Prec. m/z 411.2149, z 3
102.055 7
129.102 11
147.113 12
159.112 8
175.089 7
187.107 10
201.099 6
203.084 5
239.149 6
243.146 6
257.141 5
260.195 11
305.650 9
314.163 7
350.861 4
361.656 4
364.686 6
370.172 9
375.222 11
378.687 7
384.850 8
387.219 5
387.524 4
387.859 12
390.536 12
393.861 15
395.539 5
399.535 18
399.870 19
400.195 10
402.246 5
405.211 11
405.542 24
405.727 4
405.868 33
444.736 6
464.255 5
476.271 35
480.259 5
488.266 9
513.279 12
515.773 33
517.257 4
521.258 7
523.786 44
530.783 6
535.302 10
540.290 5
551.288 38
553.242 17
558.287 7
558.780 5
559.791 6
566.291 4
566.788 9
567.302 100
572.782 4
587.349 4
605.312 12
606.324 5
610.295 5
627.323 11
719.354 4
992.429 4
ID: VREQNETDIK, probability 0.99
Formula: C50H86N16O20
Matched intensity: 29%
Observed mass: 1230.623 Da
Peaks accounted for: {"147.113": "y1", "260.195": "y2", "375.222": "y3", "476.271": "y4", "605.312": "y5", "719.354": "y6", "566.788": "y9++", "513.279": "b4", "257.141": "b4++", "627.323": "b5", "314.163": "b5++", "378.687": "b6++", "129.102": "y1-H2O", "239.149": "b2-NH3", "610.295": "b5-NH3", "305.650": "b5-NH3++", "370.172": "b6-NH3++", "405.211": "precursor-H2O+++", "405.542": "precursor-NH3+++", "102.055": "immonium E"}

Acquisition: Sample details: run type: standard. The method of fragmentation was HCD. Origin: chemical peptide synthesis.